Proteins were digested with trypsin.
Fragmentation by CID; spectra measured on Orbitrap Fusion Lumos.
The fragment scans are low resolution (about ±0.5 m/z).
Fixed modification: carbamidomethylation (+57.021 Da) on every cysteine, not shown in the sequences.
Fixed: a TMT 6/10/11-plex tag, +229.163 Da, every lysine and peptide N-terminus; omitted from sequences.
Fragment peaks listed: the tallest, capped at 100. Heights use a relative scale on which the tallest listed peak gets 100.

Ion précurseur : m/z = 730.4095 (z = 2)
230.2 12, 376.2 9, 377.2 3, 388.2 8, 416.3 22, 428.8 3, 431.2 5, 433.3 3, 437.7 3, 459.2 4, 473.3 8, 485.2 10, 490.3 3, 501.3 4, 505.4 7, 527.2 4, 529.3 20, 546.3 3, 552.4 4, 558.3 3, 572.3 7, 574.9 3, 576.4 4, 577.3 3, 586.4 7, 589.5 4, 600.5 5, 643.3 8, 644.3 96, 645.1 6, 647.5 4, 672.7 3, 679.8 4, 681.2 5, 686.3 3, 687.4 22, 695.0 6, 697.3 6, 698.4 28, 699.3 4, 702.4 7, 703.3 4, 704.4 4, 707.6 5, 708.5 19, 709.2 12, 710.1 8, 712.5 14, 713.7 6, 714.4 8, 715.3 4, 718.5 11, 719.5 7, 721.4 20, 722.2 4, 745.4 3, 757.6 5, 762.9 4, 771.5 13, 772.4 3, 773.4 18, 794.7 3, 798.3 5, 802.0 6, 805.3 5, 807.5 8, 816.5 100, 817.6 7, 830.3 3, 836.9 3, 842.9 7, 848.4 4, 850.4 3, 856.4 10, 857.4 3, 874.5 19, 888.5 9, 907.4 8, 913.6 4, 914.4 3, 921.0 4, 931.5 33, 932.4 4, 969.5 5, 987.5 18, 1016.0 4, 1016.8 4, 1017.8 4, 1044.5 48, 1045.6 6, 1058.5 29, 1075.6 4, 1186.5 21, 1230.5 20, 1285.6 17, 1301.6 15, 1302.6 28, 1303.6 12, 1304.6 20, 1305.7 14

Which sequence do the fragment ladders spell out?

A precursor at m/z 730.4095 with charge 2+ means a neutral mass of 1458.804 Da.

y-ion ladder, read starting at the C-terminus, from H2O plus a proton (19.018):
y 473.3: +454.3 = a gap that may be K(+229.16) + P (this step gives no order)
y 586.4: +113.1 = L/I
y 687.4: +101.0 = T
y 816.5: +129.1 = E
y 931.5: +115.0 = D
y 1044.5: +113.0 = L/I
What remains between the final y ion and the whole peptide (MH+)? 415.3 = W with the terminal +229.16

b series (read from the N-terminus; start 1.007, a proton):
b1 416.3: +415.3 = W with the terminal +229.16
b2 529.3: +113.0 = L/I
b3 644.3: +115.0 = D
b4 773.4: +129.1 = E
b5 874.5: +101.1 = T
b6 987.5: +113.0 = L/I
b7 1058.5: +71.0 = A
b8 1186.5: +128.0 = Q
b9 1285.6: +99.1 = V
From the last b ion up to MH+ less water: 156.2 = R

Answer: the peptide is WLDETLAQVR, with calculated mass 1458.803 Da. The ladders do not distinguish L from I.

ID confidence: 99%
Fragment annotation: a1 (388.2) | b1 (416.3) | y4 (473.3) | a2 (501.3) | b2 (529.3) | y5 (586.4) | b3 (644.3) | y6 (687.4) | precursor-18(2+) (721.4) | a4 (745.4) | b4 (773.4) | y7 (816.5) | y7+i (817.6) | b5-18 (856.4) | b5-18+i (857.4) | b5 (874.5) | y8 (931.5) | y8+i (932.4) | b6-18 (969.5) | b6 (987.5) | y9 (1044.5) | y9+i (1045.6) | b7 (1058.5) | b8 (1186.5) | b9 (1285.6)